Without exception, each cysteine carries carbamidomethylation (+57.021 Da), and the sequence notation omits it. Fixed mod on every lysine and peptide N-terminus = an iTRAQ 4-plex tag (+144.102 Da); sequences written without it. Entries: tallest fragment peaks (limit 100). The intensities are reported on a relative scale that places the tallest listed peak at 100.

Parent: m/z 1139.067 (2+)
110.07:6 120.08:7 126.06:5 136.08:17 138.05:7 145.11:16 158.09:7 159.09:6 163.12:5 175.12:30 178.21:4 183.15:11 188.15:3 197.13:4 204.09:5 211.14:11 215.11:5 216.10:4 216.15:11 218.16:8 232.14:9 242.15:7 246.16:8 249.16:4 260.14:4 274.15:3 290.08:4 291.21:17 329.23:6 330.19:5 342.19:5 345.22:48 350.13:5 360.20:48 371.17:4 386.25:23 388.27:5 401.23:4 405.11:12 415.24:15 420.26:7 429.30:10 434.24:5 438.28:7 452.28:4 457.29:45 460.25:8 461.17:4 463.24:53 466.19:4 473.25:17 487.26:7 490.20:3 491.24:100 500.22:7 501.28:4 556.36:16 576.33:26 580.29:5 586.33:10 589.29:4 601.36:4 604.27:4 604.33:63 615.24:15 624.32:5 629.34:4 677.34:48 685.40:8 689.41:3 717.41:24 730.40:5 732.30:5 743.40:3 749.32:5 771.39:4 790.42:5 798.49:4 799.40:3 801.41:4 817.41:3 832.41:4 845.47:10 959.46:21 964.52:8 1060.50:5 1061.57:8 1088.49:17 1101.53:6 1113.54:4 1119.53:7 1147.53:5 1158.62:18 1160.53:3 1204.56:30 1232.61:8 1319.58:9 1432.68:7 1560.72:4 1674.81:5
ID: TNMLLQLDGSTPICEDIGR
Est. probability: 99%
PTMs: only the fixed ones
Monoisotopic mass: 2276.1263 Da
Backbone bonds with an ion: 17 of 18
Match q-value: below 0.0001
From protein: Mitochondrial-processing peptidase subunit beta (Pmpcb, Q9CXT8)
Residues: 406-424
Species: Mus musculus
Residues the ladder does not order: P12-I13
Identified fragments:
491.24: b3
604.33: b4
463.24: a3
360.20: b2
345.22: y3
175.12: y1
1204.56: y11
576.33: a4
717.41: b5
959.46: y8
145.11: tag ion
615.24: int. PICED
405.11: int. CED
183.15: int. PI-CO
211.14: int. PI
845.47: b6
232.14: y2
1319.58: y12
246.16: b1
460.25: y4
218.16: a1
1432.68: y13
158.09: y1-NH3
500.22: int. PICE
242.15: int. LQ
215.11: y2-NH3
1147.53: y10
342.19: b2-H2O
1060.50: y9
732.30: y6-NH3
749.32: y6
1560.72: y14
589.29: y5
371.17: int. PIC
290.08: int. CE
689.41: a5

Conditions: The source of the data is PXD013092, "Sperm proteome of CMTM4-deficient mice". In terms of species, the sample is from Mus musculus. Conditions of this sample: material: sperm; itraq mix: Cmtm4 knockout and wild type. The peptides come from proteins digested with trypsin. The experiment used Q Exactive as its mass spectrometer.